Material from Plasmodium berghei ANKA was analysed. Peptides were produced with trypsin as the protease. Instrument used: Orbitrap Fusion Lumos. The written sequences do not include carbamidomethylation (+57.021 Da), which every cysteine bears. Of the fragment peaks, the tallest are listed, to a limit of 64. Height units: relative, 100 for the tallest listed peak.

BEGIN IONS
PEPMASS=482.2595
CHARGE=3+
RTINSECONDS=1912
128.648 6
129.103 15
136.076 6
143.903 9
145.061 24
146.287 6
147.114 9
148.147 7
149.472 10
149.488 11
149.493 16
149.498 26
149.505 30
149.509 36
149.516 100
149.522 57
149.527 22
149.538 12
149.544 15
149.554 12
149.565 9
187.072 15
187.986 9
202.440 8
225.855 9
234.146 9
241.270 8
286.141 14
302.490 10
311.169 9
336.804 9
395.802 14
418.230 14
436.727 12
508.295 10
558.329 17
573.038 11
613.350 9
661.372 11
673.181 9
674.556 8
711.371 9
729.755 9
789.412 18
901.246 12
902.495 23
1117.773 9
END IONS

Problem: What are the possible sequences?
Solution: SGGEVIIEKNPSSK - almost certain, 99%

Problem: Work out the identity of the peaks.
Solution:
129.103 y1-H2O
145.061 b2
147.114 y1
234.146 y2
418.230 y4
508.295 y9++
613.350 y11-H2O++
789.412 y7
902.495 y8